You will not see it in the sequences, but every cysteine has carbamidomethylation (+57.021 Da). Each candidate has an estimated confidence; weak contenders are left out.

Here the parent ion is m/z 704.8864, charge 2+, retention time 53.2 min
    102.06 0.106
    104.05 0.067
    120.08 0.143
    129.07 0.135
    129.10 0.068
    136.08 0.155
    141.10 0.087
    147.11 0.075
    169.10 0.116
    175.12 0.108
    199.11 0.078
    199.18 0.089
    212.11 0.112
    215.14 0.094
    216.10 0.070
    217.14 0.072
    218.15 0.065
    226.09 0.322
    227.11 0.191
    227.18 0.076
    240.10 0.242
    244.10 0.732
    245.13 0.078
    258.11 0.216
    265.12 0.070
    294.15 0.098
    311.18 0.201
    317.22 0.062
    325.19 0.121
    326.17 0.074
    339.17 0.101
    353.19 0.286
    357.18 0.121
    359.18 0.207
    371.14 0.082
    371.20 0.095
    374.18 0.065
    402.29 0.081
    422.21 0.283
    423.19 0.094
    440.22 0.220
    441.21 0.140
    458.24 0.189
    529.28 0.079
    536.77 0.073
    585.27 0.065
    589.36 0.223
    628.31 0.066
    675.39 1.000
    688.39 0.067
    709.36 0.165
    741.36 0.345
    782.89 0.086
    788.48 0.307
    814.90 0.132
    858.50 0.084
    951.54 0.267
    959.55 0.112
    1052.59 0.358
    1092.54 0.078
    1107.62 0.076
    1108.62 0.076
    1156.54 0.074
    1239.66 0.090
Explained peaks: 147.11 (y1 +K) | 218.15 (y2 +A) | 317.22 (y3 +V) | 675.39 (y6 +PNF) | 788.48 (y7 +I) | 951.54 (y8 +Y) | 1052.59 (y9 +T) | 244.10 (b2 +EN) | 357.18 (b3 +I) | 1092.54 (b9) | 129.10 (y1-H2O) | 226.09 (b2-H2O) | 339.17 (b3-H2O) | 440.22 (b4-H2O) | 441.21 (b4-NH3) | 102.06 (a1) | 216.10 (a2) | 212.11 (internal PN) | 215.14 (internal IT) | 265.12 (internal TY) | 325.19 (internal IPN) | 359.18 (internal PNF) | 458.24 (internal PNFV) | 529.28 (internal PNFVA) | 120.08 (F immonium) | 136.08 (Y immonium)
Best hit: ENITYIPNFVAK
ID confidence: confident, 99%
Lower-ranked matches: none
PTMs: none; Molecular formula: C66H101N15O19; Precursor error: +13.1 ppm; Intensity explained: 53%; Cleavages seen: 8 of 11; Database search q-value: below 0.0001; Source protein: Glycosyltransferase (CKN69_08010, A0A7Z8CYM3); Organism: Carnobacterium divergens; Order taken from the database: E1-N2, P7-F9

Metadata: Sample conditions: material: bacterial cells; medium: meat simulation medium; time: exponential growth phase. Cleavage enzyme: trypsin. These are HCD spectra acquired on Q Exactive HF-X.